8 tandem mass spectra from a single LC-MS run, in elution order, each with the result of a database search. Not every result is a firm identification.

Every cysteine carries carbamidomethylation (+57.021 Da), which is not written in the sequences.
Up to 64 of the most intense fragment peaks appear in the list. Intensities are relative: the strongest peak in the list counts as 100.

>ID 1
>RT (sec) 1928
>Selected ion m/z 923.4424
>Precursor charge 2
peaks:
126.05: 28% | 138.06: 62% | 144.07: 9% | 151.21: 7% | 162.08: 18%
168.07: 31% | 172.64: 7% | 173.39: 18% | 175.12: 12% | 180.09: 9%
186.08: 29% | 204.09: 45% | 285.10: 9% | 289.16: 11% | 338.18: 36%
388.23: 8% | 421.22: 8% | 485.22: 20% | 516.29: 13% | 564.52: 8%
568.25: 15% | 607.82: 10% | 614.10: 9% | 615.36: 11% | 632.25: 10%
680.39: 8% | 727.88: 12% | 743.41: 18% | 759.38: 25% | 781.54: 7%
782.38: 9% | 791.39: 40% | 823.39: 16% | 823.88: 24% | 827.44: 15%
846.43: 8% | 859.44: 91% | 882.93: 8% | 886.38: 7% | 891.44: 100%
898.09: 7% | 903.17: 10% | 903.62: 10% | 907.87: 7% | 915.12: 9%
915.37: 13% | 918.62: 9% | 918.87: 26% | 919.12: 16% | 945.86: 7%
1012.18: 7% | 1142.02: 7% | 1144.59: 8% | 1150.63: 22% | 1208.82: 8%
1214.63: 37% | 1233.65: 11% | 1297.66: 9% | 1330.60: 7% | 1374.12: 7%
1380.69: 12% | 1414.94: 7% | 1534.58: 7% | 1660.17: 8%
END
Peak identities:
ion	m/z
y1 +R	175.12
y2 +N	289.16
y3 +V	388.23
y4 +Q	516.29
y5 +V	615.36
y6 +Q	743.41
y10	1214.63
y10 2+	607.82
y13 2+ +HMM(diox)	823.39
b3 +TVH	338.18
b5 +MM(diox)	632.25
b11	1330.60
y10-CH4SO	1150.63
y13-CH4SO 2+	791.39
prec-CH4SO 2+	891.44
y13 2+ iso1	823.88
Proposed sequence: TVHMM(diox)PM(ox)QVQVQVNR (70%); else TVHM(diox)MPM(ox)QVQVQVNR (20%)
The fragments leave the site open.

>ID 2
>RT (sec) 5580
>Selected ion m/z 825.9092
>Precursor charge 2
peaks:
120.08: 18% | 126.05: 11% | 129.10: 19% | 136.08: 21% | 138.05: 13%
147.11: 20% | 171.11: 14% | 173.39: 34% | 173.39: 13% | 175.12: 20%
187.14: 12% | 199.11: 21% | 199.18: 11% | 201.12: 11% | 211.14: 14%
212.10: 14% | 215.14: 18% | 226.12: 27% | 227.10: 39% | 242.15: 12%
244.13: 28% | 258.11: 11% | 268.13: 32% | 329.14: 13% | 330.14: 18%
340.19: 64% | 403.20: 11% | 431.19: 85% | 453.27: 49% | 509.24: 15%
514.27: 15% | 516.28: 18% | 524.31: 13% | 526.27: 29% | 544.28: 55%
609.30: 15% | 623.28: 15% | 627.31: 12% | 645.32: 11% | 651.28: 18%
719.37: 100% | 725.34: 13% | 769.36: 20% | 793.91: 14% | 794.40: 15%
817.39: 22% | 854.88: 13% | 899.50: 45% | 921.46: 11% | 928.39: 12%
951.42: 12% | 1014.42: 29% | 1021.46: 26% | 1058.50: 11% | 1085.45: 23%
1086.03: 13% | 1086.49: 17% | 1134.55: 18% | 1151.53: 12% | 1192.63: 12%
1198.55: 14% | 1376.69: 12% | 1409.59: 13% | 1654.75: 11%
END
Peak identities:
ion	m/z
y1 +K	147.11
y9	1014.42
y10 +A	1085.45
y11 +L	1198.55
y14 2+ +PEL	769.36
b2 +IP	211.14
b3 +E	340.19
b4 +L	453.27
y1-H2O	129.10
prec-NH3 2+	817.39
Proposed sequence: IPELLASGMVDNM(diox)TK (45%); else IPELLASGM(diox)VDNMTK (40%); else another sequence or form (15%)
The fragments leave the site open.

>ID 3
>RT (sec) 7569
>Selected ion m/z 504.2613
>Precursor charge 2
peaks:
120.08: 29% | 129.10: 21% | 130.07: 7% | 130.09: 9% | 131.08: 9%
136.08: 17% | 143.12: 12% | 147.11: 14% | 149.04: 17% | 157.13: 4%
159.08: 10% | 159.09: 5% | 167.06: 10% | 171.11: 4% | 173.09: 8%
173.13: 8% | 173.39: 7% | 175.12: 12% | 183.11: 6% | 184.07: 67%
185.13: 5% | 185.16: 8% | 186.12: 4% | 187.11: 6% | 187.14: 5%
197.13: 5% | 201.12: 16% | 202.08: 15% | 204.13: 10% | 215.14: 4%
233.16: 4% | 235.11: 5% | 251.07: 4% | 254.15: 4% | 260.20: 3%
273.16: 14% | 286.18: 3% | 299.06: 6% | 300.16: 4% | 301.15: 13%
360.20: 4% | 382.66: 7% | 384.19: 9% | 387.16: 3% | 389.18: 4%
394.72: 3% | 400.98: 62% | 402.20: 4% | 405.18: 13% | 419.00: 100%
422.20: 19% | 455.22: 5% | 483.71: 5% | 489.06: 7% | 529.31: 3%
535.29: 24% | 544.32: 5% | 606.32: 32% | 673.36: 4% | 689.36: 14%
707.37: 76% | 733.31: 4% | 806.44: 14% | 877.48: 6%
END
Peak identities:
ion	m/z
y1 +K	147.11
y4 +LQW(diox)	606.32
y5 +T	707.37
y6 +V	806.44
b2 +NS	202.08
b3 +V	301.15
b4 +T	402.20
y1-H2O	129.10
y1-NH3	130.09
y5-H2O	689.36
y6-H2O 2+	394.72
b2-H2O	184.07
b4-H2O	384.19
a3	273.16
immonium W	159.09
Proposed sequence: NSVTLQW(diox)K (85%); else another sequence or form (15%)

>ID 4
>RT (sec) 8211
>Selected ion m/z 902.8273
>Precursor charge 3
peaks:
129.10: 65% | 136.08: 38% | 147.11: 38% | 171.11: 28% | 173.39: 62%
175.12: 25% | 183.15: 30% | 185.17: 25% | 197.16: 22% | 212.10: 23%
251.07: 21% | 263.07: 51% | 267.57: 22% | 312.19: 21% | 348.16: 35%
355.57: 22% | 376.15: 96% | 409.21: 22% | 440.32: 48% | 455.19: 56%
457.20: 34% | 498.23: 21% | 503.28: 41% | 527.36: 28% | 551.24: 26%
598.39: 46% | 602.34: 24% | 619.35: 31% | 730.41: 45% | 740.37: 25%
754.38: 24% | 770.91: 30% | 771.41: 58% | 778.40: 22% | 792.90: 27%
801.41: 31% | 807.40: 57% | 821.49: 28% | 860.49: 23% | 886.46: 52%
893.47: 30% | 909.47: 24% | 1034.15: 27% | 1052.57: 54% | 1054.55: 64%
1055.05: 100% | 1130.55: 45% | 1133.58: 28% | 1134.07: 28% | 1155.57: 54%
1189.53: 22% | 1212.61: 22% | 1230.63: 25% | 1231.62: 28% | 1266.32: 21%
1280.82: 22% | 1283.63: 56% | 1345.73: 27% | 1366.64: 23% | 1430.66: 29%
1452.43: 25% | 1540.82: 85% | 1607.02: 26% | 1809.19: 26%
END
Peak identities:
ion	m/z
y1 +K	147.11
y4 +NEL	503.28
y6 +NH	754.38
y9 +YNV	1130.55
y13	1540.82
y13 2+	770.91
y19 2+	1054.55
y21 2+ +SA	1133.58
b4	440.32
b5 +S	527.36
b6 +A	598.39
b11	1052.57
y1-H2O	129.10
y10-NH3	1212.61
y23-H2O 2+	1230.63
b14-H2O	1345.73
b15-NH3 2+	730.41
int(LPT)	312.19
int(PAGND)	455.19
immonium Y	136.08
y13 2+ iso1	771.41
y19 2+ iso1	1055.05
Proposed sequence: KVVISAPAGNDLPTIVYNVNHNELK selected as M+1 (90%)

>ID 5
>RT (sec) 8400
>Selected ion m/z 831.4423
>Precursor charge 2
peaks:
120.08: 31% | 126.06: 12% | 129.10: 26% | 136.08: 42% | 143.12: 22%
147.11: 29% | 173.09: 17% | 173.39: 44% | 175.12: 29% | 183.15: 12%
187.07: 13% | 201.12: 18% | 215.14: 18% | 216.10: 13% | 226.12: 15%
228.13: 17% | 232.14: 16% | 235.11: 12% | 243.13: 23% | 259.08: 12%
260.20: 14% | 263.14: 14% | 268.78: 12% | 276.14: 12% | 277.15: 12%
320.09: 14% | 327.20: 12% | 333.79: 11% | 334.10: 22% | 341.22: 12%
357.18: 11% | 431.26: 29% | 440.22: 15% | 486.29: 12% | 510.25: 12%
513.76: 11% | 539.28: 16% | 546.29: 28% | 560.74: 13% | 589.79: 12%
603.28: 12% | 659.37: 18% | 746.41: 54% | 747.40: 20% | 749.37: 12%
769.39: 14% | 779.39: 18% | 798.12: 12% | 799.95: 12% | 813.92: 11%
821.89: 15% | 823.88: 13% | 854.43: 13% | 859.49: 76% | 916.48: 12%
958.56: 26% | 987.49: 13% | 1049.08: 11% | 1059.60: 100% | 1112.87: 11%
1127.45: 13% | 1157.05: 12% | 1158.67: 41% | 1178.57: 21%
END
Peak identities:
ion	m/z
y1 +K	147.11
y2 +I	260.20
y5 +GGG	431.26
y6 +D	546.29
y7 +I	659.37
y8 +S	746.41
y9 +L	859.49
y10 +V	958.56
y11 +T	1059.60
y12 +V	1158.67
b2 +LE	243.13
y1-H2O	129.10
a2	215.14
int(GGI)	228.13
Proposed sequence: LEEMVTVLSIDGGGIK selected as M+1 (90%)

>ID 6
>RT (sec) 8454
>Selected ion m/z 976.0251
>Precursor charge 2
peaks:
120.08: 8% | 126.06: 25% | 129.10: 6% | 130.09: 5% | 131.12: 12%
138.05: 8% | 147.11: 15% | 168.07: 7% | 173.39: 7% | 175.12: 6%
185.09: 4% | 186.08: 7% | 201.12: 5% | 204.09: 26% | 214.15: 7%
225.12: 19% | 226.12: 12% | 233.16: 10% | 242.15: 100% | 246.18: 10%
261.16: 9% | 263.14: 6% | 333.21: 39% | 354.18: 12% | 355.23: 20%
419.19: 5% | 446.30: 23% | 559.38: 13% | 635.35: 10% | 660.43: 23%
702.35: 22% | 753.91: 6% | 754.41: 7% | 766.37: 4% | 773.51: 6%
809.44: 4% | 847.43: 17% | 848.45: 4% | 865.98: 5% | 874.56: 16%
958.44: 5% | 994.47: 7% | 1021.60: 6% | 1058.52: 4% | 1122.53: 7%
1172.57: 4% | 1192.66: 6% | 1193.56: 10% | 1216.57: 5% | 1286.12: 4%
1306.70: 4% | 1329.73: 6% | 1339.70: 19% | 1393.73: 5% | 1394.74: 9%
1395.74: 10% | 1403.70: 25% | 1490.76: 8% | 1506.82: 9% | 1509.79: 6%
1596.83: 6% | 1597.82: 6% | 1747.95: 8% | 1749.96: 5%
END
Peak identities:
ion	m/z
y1 +K	147.11
y2 +V	246.18
y3 +S	333.21
y4 +L	446.30
y5 +L	559.38
y6 +T	660.43
y7 +L	773.51
y8 +T	874.56
y9 +M(ox)	1021.60
y11 +GN(hexnac)	1395.74
y12 +N	1509.79
y13 +S	1596.83
b2 +LQ	242.15
b3 +L	355.23
y1-H2O	129.10
y1-NH3	130.09
b2-NH3	225.12
a2	214.15
int(LS)	201.12
y13 iso1	1597.82
Proposed sequence: LQLSNGN(hexnac)M(ox)TLTLLSVK (50%); else LQLSN(hexnac)GNM(ox)TLTLLSVK (30%); else LQLS(hexnac)NGNM(ox)TLTLLSVK (10%)
The fragments leave the site open.

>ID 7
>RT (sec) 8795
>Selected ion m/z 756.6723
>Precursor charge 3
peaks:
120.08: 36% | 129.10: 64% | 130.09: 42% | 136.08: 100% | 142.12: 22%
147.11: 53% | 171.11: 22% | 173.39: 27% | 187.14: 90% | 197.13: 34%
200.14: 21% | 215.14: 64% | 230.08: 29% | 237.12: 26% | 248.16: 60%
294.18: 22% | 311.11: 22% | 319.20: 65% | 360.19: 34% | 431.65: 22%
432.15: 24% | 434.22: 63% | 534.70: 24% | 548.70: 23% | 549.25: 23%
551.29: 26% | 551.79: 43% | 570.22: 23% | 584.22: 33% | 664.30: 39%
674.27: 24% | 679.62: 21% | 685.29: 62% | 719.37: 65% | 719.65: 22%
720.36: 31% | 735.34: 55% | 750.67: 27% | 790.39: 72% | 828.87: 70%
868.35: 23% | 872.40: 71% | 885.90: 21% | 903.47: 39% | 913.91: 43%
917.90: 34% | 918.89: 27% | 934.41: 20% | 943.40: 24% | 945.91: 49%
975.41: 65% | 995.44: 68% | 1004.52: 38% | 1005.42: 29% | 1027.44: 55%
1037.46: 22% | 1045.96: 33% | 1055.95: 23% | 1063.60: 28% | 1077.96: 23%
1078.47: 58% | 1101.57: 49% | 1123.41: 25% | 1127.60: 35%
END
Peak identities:
ion	m/z
y1 +K	147.11
y2 +T	248.16
y3 +A	319.20
y4 +D	434.22
y5 +D	549.25
y8 +AGL	790.39
y9 +L	903.47
y10 +T	1004.52
y11 +P	1101.57
y11 2+	551.29
y16 2+	828.87
y17 2+ +S	872.40
y18 2+ +M(ox)	945.91
y19 2+ +Y	1027.44
y19 3+	685.29
y20 2+ +T	1077.96
b2 +IT	215.14
y1-H2O	129.10
y1-NH3	130.09
y18-CH4SO 2+	913.91
y19-CH4SO 2+	995.44
y20-CH4SO 2+	1045.96
b2-H2O	197.13
b3-H2O	360.19
a2	187.14
prec-CH4SO 3+	735.34
prec-H2O 3+	750.67
int(GL)	171.11
int(YM(ox))	311.11
immonium Y	136.08
y20 2+ iso1	1078.47
Proposed sequence: ITYM(ox)SPDYAAPTLAGLDDATK and a calcium ion in place of two protons (+37.947 Da), position not fixed by the fragments (90%)

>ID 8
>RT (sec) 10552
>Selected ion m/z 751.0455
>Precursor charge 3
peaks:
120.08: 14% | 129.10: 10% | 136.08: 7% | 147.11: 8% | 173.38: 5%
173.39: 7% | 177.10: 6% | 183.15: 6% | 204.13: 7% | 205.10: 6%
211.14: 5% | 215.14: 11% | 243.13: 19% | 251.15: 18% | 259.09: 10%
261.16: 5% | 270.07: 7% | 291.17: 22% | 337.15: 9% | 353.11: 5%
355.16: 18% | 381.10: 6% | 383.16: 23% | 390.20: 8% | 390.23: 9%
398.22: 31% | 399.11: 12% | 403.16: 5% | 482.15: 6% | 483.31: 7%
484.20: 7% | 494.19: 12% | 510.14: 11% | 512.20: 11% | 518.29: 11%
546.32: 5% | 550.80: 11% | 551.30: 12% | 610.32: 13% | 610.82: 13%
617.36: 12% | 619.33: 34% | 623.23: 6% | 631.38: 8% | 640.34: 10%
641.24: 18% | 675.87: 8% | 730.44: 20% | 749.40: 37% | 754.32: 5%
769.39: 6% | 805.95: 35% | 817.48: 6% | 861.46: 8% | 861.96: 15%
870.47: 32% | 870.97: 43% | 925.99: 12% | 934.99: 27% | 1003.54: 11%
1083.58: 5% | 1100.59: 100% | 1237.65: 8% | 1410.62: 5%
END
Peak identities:
ion	m/z
y1 +K	147.11
y2 +G	204.13
y3 +S	291.17
y4 +V	390.23
y5 +Q	518.29
y6 +I	631.38
y7 +V	730.44
y8 +S	817.48
y10 +GE	1003.54
y11 +P	1100.59
y11 2+	550.80
y12 +H	1237.65
y12 2+	619.33
y13 2+ +L	675.87
y14 2+ +F	749.40
y15 2+ +I	805.95
y16 2+ +E	870.47
y17 2+ +E	934.99
b3 +N(-nh3)GD	270.07
b4 +L	383.16
b5 +E	512.20
b6 +E	641.24
b7 +I	754.32
y1-H2O	129.10
y12-H2O 2+	610.32
y16-H2O 2+	861.46
y16-NH3 2+	861.96
y17-H2O 2+	925.99
b5-H2O	494.19
b6-H2O	623.23
a4	355.16
a5	484.20
int(LE-CO)	215.14
int(LE)	243.13
int(LH)	251.15
int(EE)	259.09
int(IF)	261.16
int(EIF)	390.20
int(FLH)	398.22
immonium F	120.08
y11 2+ iso1	551.30
y12-H2O 2+ iso1	610.82
y16 2+ iso1	870.97
Proposed sequence: N(-nh3)GDLEEIFLHPGESVIQVSGK (70%); else another sequence or form (30%)

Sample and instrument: Label-free metaproteomics of stool microbes from healthy volunteers and ulcerative colitis patients, run in parallel with 16S rRNA sequencing, to find proteins differing between the groups. A subset of samples was also enriched with a biotinylated fluorophosphonate probe to profile active serine hydrolases. Sample conditions: organism: human gut microbiota; material: fecal microbes (stool). Enzyme used for proteolysis: trypsin. The instrument was Orbitrap Fusion, and the fragmentation method was HCD.